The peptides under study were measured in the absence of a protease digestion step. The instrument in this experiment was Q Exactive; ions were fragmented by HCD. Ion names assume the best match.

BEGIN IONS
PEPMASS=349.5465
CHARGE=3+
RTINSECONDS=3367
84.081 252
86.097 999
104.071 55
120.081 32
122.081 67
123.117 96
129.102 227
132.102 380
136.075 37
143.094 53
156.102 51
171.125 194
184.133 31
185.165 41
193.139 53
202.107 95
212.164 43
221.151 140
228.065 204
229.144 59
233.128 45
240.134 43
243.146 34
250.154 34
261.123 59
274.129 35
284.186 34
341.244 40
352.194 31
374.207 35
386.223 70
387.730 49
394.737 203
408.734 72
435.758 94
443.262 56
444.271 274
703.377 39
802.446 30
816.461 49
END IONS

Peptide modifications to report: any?
No, there is none to report.

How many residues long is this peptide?
The peptide has 9 residues.

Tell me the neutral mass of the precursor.
From (m/z − 1.00728) × 3 we get 1045.618 Da.

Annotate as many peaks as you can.
132.102: y1 +L
443.262: b4
703.377: b6 +PY
352.194: b6²⁺
816.461: b7 +L
408.734: b7²⁺
240.134: b2-H2O
374.207: int. PYL
84.081: Imm-K-NH3
86.097: Imm-L/I
136.075: Imm-Y

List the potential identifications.
KEGKPYLVL [99%]

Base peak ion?
At m/z 86.097: Imm-L/I, corresponding to the immonium ion of leucine or isoleucine.

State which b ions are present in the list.
b4, b6 and b7.